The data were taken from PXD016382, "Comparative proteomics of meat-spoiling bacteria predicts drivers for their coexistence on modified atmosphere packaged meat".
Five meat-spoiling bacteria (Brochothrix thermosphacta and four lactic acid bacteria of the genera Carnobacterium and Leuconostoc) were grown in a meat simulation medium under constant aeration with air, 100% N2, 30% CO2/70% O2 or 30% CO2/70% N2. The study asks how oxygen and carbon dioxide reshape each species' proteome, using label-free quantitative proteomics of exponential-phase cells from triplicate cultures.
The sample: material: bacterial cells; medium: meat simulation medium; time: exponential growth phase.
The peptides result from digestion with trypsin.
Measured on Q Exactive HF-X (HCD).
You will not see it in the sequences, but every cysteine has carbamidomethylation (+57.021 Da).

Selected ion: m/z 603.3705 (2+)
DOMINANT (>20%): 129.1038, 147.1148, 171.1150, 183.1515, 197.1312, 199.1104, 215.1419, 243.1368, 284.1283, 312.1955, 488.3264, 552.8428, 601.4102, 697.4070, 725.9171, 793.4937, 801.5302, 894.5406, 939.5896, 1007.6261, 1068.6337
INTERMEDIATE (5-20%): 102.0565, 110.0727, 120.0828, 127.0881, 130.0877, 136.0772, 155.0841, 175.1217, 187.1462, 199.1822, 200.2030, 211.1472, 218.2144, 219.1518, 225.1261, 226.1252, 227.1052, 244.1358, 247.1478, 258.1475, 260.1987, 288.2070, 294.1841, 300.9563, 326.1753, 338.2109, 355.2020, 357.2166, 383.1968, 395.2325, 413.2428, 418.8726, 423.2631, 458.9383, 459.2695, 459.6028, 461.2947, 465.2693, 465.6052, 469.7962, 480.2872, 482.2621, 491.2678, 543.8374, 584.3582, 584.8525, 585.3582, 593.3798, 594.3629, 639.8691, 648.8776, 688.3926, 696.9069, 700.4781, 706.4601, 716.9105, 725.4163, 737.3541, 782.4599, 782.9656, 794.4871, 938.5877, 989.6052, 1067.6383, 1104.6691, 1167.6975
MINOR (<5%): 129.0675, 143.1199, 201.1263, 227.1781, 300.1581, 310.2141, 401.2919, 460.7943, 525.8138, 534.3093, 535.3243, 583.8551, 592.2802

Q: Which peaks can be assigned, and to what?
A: 129.1038: y1-H2O; 130.0877: y1-NH3; 136.0772: imm. Y; 147.1148: y1; 171.1150: a2; 199.1104: b2; 260.1987: y2; 294.1841: b3-H2O; 312.1955: b3; 395.2325: b4-H2O; 413.2428: b4; 423.2631: y3; 480.2872: y4; 482.2621: b5-H2O; 543.8374: y10-H2O(2+); 552.8428: y10(2+); 593.3798: y5; 594.3629: p-H2O(2+); 706.4601: y6; 793.4937: y7; 894.5406: y8; 989.6052: y9-H2O; 1007.6261: y9; 1104.6691: y10

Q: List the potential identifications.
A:
1. TPLTSILGYLK	0.99

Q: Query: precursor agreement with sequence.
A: We calculate m/z 603.3606, so the error is +16.3 ppm.